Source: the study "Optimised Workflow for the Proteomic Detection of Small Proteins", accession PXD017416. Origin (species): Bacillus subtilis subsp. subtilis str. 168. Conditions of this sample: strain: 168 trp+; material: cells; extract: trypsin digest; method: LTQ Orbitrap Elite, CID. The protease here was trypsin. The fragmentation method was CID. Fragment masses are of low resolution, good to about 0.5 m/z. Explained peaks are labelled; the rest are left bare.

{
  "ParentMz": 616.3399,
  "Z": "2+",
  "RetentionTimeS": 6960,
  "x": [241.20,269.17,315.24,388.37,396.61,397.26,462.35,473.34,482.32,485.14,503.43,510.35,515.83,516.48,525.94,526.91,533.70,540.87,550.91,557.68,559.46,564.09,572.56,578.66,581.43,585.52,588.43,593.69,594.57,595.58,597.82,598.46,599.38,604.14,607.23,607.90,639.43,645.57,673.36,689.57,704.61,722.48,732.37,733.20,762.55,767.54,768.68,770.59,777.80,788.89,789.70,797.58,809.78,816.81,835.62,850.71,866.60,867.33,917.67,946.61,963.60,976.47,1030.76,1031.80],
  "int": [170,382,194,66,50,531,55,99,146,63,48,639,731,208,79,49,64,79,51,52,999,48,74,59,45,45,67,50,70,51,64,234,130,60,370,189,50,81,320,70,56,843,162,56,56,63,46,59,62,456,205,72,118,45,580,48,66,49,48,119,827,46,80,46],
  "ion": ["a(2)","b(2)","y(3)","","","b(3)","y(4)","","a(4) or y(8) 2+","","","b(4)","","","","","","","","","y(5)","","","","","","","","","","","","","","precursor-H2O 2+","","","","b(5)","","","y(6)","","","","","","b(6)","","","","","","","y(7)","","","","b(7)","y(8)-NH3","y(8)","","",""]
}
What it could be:
1. (+26)-IEQLYPFPAK | probable
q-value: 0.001; Protein match: 2-oxoglutarate dehydrogenase E1 component (odhA, P23129); Protein positions: 855-864; Protein's organism: Bacillus subtilis; Stretches of unproven order: I1-E2, P8-K10